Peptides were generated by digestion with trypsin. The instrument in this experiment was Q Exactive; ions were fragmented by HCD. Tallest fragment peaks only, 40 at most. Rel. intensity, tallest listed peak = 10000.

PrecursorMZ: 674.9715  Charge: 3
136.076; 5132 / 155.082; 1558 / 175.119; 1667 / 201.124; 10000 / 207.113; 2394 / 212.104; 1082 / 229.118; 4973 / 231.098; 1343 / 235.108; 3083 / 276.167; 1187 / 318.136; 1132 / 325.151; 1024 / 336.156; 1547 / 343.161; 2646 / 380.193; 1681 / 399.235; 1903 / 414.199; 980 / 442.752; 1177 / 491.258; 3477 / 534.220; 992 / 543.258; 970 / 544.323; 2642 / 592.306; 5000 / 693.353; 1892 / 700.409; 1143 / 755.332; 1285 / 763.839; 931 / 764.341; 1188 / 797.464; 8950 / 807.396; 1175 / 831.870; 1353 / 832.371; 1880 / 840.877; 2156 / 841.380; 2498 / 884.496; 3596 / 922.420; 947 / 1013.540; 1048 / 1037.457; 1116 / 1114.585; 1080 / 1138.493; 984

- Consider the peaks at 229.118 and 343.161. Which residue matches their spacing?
  Subtraction gives 114.043, which matches the residue mass of asparagine (N) (114.043).

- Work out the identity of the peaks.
  immonium Y (136.076) | PG internal (155.082) | y1 (175.119) | a2 (201.124) | NP internal (212.104) | b2 (229.118) | y2 (276.167) | b3-18 (325.151) | b3 (343.161) | PGPGA internal (380.193) | y4 (491.258) | PGPGAY internal (543.258) | y5 (592.306) | y6 (693.353) | y14-17(2+) (755.332) | y14(2+) (763.839) | y14(2+) 13C (764.341) | y7 (807.396) | y16-18(2+) (831.870) | y16-17(2+) (832.371) | y16(2+) (840.877) | y16(2+) 13C (841.380) | y8 (922.420) | y9 (1037.457) | y10 (1138.493)

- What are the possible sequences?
  DLNPGPGAYTDDNTTSQTR 99%
Probable co-eluting peptide: YATESPGVGGALAR [z=2] - b2 (235.108) | b3 (336.156) | y6 (544.323) | y8 (700.409) | y9 (797.464) | y10 (884.496) | y11 (1013.540) | y12 (1114.585)